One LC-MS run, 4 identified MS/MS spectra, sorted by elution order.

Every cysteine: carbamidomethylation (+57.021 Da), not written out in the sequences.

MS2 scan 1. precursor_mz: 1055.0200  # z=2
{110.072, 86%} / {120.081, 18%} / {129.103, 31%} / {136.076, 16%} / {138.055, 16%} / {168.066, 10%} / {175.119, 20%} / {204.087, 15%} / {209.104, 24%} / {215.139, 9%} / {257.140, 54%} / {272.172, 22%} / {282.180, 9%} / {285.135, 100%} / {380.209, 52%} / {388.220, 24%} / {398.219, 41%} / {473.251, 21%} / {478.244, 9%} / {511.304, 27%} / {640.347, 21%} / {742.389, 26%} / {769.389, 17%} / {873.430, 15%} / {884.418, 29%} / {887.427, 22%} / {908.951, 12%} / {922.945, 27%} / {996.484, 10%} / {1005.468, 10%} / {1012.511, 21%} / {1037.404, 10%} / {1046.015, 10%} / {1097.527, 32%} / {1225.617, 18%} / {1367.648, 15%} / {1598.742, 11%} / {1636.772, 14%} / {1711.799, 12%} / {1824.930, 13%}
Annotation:
y4	473.251
y7	742.389
y10	1097.527
y11	1225.617
y14	1598.742
b2	285.135
b3	398.219
b4	511.304
b5	640.347
b6	769.389
b7	884.418
b8	1012.511
b11	1367.648
b15²⁺	887.427
b16²⁺	922.945
b17²⁺	996.484
b3-H2O	380.209
a2	257.140
p-H2O²⁺	1046.015
int. AH	209.104
int. PTAHA	478.244
Imm-H	110.072
Imm-F	120.081
Candidates:
1. HFLLEEDKPEEPTAHAFV [0.99]

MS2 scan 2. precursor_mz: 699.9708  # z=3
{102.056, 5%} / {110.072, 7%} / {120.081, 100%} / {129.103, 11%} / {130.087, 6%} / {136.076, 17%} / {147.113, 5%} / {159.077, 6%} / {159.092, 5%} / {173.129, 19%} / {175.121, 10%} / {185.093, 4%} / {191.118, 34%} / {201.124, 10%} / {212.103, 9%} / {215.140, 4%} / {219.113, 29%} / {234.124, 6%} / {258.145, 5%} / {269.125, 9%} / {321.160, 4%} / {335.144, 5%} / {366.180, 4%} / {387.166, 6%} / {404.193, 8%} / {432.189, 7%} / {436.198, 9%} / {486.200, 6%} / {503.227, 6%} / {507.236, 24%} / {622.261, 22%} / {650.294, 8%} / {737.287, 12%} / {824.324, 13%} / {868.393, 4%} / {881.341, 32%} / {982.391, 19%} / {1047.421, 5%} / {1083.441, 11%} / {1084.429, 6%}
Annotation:
y1	175.121
y2	335.144
y3	436.198
y4	507.236
y5	622.261
y6	737.287
y7	824.324
y8	881.341
y9	982.391
y10	1083.441
b2	219.113
b3	366.180
b8	868.393
a2	191.118
int. TG	159.077
int. PN	212.103
int. PNG	269.125
int. PNGY	432.189
int. PNGYA	503.227
int. PNGYAF	650.294
Imm-F	120.081
Imm-Y	136.076
Candidates:
1. AFFPNGYAFTTGSDDATCR [0.99]

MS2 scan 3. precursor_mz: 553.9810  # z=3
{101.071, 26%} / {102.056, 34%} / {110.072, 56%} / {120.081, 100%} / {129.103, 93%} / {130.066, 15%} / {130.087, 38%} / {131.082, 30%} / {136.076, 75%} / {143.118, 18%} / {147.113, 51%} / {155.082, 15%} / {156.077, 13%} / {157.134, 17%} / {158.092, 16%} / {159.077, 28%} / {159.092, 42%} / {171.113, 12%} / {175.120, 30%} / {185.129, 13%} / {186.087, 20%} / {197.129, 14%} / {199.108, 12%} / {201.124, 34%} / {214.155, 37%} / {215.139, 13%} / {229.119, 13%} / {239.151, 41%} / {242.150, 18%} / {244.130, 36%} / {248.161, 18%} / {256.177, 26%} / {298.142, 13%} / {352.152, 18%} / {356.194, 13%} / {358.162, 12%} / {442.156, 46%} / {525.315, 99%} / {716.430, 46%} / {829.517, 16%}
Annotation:
y1	147.113
y2	248.161
y7	716.430
y8	829.517
b2	159.077
y1-H2O	129.103
y1-NH3	130.087
a2	131.082
Candidates:
1. SATTGAVATALGLNALTK [0.90]

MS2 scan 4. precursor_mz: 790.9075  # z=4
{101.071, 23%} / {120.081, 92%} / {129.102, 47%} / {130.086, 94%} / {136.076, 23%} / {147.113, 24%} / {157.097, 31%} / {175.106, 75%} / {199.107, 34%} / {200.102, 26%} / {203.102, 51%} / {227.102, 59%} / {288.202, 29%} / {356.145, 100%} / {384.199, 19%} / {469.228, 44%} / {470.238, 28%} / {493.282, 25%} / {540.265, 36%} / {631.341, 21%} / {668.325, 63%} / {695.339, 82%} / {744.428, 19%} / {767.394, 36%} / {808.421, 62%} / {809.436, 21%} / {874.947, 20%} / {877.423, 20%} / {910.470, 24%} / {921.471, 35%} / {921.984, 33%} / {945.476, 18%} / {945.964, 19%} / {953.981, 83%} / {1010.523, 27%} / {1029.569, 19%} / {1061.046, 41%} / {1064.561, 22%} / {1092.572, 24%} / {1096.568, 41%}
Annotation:
y1	147.113
y4	493.282
y6	695.339
y7	808.421
y10	1092.572
y16²⁺	874.947
y17²⁺	910.470
y18²⁺	953.981
y19²⁺	1010.523
y20²⁺	1061.046
y21²⁺	1096.568
b2	203.102
y1-H2O	129.102
y1-NH3	130.086
y6-CH4SO	631.341
y7-CH4SO	744.428
y18-CH4SO²⁺	921.984
y18-NH3²⁺	945.476
y21-CH4SO²⁺	1064.561
a2	175.106
int. TP	199.107
int. AQ	200.102
int. PE	227.102
int. PEE	356.145
int. PEEI	469.228
int. PEEIA	540.265
int. PEEIAQ	668.325
Imm-Q	101.071
Candidates:
1. TTPEEIAQVATISANGDKEIGNIISDAM[+15.9949]KK [0.90]

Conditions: Sample organism: Homo sapiens. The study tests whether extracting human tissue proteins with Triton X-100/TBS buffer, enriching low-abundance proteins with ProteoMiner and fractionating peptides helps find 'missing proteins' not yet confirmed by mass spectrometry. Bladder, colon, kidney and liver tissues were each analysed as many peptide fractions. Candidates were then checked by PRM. Sample details: material: liver tissue; method: LC-MS/MS, Q Exactive HF. Note that fragmentation was by HCD.